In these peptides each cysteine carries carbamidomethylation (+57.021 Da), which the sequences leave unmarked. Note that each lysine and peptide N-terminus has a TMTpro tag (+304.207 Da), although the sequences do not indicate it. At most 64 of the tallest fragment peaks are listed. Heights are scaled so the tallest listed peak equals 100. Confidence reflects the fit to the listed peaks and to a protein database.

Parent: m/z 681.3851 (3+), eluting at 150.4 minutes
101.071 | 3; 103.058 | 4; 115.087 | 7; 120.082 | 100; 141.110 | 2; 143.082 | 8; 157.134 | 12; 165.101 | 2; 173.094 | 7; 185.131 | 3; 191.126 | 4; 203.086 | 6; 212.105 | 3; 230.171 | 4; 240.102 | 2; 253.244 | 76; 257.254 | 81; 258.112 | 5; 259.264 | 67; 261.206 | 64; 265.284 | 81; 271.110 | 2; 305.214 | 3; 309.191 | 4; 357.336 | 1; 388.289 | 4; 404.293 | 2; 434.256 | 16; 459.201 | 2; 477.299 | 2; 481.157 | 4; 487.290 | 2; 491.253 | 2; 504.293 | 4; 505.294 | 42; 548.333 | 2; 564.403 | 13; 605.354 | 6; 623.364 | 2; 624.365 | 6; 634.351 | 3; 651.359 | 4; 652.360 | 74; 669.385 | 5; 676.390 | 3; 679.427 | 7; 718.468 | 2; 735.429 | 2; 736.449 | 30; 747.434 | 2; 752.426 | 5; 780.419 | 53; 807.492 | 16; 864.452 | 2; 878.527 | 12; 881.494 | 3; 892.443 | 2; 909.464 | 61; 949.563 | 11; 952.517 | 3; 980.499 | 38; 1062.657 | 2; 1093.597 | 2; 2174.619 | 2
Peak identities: y2 = 564.403 | y3 = 679.427 | y4 = 736.449 | y5 = 807.492 | y6 = 878.527 | y7 = 949.563 | y8 = 1062.657 | b1 = 434.256 | b2 = 505.294 | b3 = 652.360 | b4 = 780.419 | b5 = 909.464 | b6 = 980.499 | b3-H2O = 634.351 | b5-NH3 = 892.443 | a2 = 477.299 | a3 = 624.365 | a4 = 752.426 | internal-AA-CO = 115.087 | internal-AA = 143.082 | internal-DK = 548.333 | internal-GDK = 605.354 | internal-AGDK = 676.390 | Imm-Q = 101.071 | Imm-F = 120.082 | intact tag = 305.214
Plausible peptides:
  EAFQEALAAAGDKL, probability 99%
Modified residues: only the fixed ones
Molecular formula: C79[13C]14H150N18[15N]4O28
Explained intensity: 52%
Termini: one end was not made by the enzyme

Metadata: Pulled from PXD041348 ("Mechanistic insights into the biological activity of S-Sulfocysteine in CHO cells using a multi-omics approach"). The sample derives from Cricetulus griseus. Sample conditions: run type: fraction series; strain: CHO-K1 GS; material: cells; extract: tryptic peptides, high pH reversed-phase fraction; fraction: fraction 3. The digest was prepared with trypsin. Spectra were acquired on timsTOF Pro.